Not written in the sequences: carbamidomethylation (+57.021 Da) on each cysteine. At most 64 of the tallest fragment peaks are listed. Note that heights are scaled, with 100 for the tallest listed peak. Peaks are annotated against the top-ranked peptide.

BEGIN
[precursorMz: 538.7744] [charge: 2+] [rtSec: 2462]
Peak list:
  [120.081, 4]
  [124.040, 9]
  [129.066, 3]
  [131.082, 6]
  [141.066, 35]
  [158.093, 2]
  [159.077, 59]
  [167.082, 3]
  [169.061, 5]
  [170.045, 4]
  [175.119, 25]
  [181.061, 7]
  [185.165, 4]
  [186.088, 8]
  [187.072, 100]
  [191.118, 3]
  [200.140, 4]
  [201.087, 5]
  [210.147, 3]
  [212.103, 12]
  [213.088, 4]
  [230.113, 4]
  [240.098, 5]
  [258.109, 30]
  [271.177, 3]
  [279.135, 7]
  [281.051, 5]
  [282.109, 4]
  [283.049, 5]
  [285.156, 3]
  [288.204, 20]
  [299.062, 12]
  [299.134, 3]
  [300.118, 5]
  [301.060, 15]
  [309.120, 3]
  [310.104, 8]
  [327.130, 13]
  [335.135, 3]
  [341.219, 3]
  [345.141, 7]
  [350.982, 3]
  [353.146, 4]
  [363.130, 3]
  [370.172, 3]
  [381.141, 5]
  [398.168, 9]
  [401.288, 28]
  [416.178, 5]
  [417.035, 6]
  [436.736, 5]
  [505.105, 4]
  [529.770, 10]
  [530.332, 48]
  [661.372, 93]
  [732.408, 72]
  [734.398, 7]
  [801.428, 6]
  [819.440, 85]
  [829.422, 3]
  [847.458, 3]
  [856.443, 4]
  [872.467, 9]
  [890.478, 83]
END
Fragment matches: 175.119 -> y1 | 288.204 -> y2 | 401.288 -> y3 | 530.332 -> y4 | 661.372 -> y5 | 732.408 -> y6 | 819.440 -> y7 | 890.478 -> y8 | 187.072 -> b2 | 258.109 -> b3 | 345.141 -> b4 | 416.178 -> b5 | 158.093 -> y1-NH3 | 271.177 -> y2-NH3 | 801.428 -> y7-H2O | 872.467 -> y8-H2O | 436.736 -> y8-H2O(2+) | 169.061 -> b2-H2O | 170.045 -> b2-NH3 | 240.098 -> b3-H2O | 327.130 -> b4-H2O | 398.168 -> b5-H2O | 159.077 -> a2 | 230.113 -> a3 | 529.770 -> precursor-H2O(2+) | 201.087 -> Q[Deamidated]A internal
Likeliest peptide: GQ[Deamidated]ASAMELLR, 99%
Formula: C44H77N13O16S
Backbone bonds with an ion: 8 of 9
Protein: Solute carrier family 22 member 6 (SLC22A6, Q4U2R8)
Protein positions: 322-331
Protein's organism: Homo sapiens
Precursor neutral mass: 1075.534 Da
Order not fixed by the main ion series: G1-Q2

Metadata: The sample was taken from Homo sapiens. The proteins underwent trypsin digestion. Fragmentation by HCD.